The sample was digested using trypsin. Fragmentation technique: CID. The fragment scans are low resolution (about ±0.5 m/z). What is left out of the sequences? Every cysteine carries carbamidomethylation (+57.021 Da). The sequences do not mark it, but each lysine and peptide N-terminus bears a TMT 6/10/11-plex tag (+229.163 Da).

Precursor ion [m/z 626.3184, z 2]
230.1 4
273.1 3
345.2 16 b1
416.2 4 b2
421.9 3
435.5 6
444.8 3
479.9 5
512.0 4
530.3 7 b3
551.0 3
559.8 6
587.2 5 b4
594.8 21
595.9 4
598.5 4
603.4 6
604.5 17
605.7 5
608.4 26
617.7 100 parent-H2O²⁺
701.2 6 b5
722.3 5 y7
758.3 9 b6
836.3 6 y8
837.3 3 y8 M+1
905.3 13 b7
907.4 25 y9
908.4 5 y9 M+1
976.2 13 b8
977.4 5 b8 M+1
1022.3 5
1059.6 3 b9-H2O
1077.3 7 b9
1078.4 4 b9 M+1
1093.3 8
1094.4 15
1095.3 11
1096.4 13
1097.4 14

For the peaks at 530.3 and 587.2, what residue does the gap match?
The observed gap, 56.9, agrees with the residue mass of glycine (G), 57.0.

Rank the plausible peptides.
DANGNGFATR [99%]

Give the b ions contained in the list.
b1, b2, b3, b4, b5, b6, b7, b8 and b9.

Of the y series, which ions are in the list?
y7, y8 and y9.

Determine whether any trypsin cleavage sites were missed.
There are none.